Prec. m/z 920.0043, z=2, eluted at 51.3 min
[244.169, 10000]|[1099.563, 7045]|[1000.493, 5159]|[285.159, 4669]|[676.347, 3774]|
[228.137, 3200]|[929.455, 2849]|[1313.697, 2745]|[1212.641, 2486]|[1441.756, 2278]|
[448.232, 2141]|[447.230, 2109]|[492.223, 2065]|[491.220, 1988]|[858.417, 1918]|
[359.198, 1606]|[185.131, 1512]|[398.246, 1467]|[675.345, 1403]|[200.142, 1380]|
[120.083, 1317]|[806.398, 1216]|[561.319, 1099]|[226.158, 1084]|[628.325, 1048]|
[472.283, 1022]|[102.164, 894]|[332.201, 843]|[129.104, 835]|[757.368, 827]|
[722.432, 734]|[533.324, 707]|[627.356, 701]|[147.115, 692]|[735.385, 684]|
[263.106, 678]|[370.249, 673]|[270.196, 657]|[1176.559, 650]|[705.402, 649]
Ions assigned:
y6	628.325
y7	757.368
y8	858.417
y9	929.455
y10	1000.493
y11	1099.563
y12	1212.641
y13	1313.697
y14	1441.756
b2	228.137
b3	285.159
b4	398.246
b6	627.356
b7-18	722.432
a2	200.142
a4	370.249
Best match: NLGIQTIVAATESGHTAR (confidence 0.99)
Formula: C77H131N25O27
Precursor error: +16.0 ppm
Intensity explained: 50%
Bonds covered: 11 of 17
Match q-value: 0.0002

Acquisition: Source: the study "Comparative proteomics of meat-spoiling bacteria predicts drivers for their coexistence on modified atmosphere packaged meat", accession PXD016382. The sample: material: bacterial cells; medium: meat simulation medium; time: exponential growth phase. The sample was digested using trypsin. MS instrument: Q Exactive HF-X | fragmentation: HCD.